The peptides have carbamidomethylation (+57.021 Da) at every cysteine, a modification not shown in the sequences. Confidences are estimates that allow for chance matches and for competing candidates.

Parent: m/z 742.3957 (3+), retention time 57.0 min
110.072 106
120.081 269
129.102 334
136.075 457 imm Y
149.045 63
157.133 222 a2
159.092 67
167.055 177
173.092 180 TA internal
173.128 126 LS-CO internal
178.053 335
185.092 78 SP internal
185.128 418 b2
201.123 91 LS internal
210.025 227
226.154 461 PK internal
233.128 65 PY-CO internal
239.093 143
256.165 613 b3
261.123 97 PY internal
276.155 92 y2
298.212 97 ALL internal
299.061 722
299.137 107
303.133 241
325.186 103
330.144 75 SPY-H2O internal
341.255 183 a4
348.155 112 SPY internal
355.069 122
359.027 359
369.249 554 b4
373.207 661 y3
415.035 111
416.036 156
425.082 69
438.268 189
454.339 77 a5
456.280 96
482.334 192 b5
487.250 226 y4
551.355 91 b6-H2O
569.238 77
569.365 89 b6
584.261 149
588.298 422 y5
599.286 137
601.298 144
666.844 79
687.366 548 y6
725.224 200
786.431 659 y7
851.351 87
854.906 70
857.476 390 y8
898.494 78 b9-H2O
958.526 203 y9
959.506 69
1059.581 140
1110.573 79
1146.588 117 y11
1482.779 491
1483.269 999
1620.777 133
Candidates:
1) IAALLSPYSYSTTAVVTNPKE (0.99)
Mods: none | Molecular formula: C101H161N23O33 | Monoisotopic mass: 2224.1627 Da | Precursor error: +1.1 ppm | Matched intensity: 53% | Source protein: Transthyretin (TTR, P02766) | Species: Homo sapiens | Precursor neutral mass: 2224.165 Da

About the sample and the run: The sample analysed here came from Homo sapiens. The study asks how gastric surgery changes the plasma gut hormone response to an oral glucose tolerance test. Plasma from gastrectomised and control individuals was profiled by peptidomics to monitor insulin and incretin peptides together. Conditions of this sample: material: blood plasma; extract: acetonitrile precipitation and HLB solid-phase extraction (peptides). Was there a digestion step? No, the peptides were measured without protease treatment. Acquired on Q Exactive.